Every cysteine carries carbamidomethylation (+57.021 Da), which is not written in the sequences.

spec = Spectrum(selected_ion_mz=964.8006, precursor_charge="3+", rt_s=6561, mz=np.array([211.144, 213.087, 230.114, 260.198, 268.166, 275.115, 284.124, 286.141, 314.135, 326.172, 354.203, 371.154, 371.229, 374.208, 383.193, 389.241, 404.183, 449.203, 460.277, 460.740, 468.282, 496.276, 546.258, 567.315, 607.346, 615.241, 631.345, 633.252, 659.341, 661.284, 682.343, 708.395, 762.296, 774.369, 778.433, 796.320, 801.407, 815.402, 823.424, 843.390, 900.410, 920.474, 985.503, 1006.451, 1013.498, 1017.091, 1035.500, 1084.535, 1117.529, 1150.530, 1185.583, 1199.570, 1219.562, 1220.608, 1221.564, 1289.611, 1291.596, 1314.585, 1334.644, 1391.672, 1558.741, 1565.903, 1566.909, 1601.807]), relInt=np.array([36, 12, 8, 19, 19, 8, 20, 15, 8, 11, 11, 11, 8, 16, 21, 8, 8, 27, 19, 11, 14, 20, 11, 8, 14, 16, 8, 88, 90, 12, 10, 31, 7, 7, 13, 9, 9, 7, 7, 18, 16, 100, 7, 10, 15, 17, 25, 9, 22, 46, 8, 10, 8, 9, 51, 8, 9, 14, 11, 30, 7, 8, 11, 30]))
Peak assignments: 920.47 y8, 659.34 b6, 633.25 internal-PGESFD, 1221.56 y11, 1150.53 y10, 211.14 internal-PL, 708.40 y6, 1391.67 y13, 1601.81 y15, 449.20 internal-TFAE, 1035.50 y9, 1117.53 y21²⁺, 383.19 b4, 284.12 internal-PGE, 496.28 b5, 260.20 y2, 460.28 y4, 268.17 internal-PLG, 374.21 internal-PLY, 286.14 b3, 468.28 a5, 607.35 y5, 661.28 internal-PDTFAE, 213.09 internal-DP, 1334.64 y12, 371.15 internal-PGES, 326.17 internal-LDP, 460.74 y8²⁺, 801.41 y15²⁺, 1291.60 b12, 371.23 y3-H2O, 389.24 y3, 567.32 internal-PLGLAD, 314.14 internal-PDT, 631.35 a6, 1558.74 b15, 823.42 y7
Ranking:
* GLDPLYPGESFDPLGLADDPDTFAELK (confidence 0.99)
Modifications: none
Intensity explained: 76%
Bonds covered: 17 of 26
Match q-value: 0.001
Measured neutral mass: 2891.380 Da
Order taken from the database: G1-D3, P7-D12, P13-L14, L26-K27

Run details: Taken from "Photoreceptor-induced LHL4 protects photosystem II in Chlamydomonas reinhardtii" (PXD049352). Sampled organism(s): Chlamydomonas reinhardtii. The peptides come from proteins digested with trypsin. MS used: Orbitrap Exploris 480.